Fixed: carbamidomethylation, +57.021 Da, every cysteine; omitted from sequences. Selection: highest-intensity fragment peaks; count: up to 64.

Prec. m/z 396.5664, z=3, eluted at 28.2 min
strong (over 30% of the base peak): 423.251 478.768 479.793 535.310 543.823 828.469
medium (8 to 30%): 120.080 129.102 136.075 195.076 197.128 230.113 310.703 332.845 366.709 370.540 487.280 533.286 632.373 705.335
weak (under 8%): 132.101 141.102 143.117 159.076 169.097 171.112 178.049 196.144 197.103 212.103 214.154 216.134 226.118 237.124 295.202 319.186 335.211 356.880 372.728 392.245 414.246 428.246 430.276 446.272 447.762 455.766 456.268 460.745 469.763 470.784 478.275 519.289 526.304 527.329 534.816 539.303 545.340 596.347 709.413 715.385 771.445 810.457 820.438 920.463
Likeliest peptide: TQIGRSVRGTL, probability 0.99
Precursor mass error: -0.7 ppm | Backbone bonds with an ion: 8 of 10 | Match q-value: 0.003 | From protein: Voltage-gated monoatomic cation channel TMEM109 (TMEM109, Q9BVC6) | Position in protein: 55-65 | Organism: Homo sapiens | Neutral mass: 1186.677 Da | Order taken from the database: G4-R5, R8-G9
Peak labels:
132.101  y1
143.117  internal-IG-28
159.076  internal-GT
171.112  internal-IG
212.103  b2-18
230.113  b2
414.246  y8-18^2
423.251  y8^2
446.272  y4
469.763  b9-17^2
470.784  y9-18^2
478.275  b9^2
479.793  y9^2
527.329  y5-18
534.816  y10-18^2
535.310  y10-17^2
543.823  y10^2
545.340  y5
632.373  y6
771.445  y7-17
828.469  y8-17

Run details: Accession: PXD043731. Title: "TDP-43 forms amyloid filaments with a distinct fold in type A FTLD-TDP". The analysed material came from Homo sapiens. The study determines cryo-EM structures of assembled TDP-43 filaments from prefrontal cortex of individuals with type A FTLD-TDP. Mass spectrometry of the sarkosyl-insoluble, pronase-treated filament fraction was used to identify post-translational modifications of assembled TDP-43. The two runs are STAGE-tip fractions of chymotryptic digests; there is no control group. The enzyme used for digestion was chymotrypsin. Precursors were fragmented using HCD; instrument: Orbitrap Eclipse.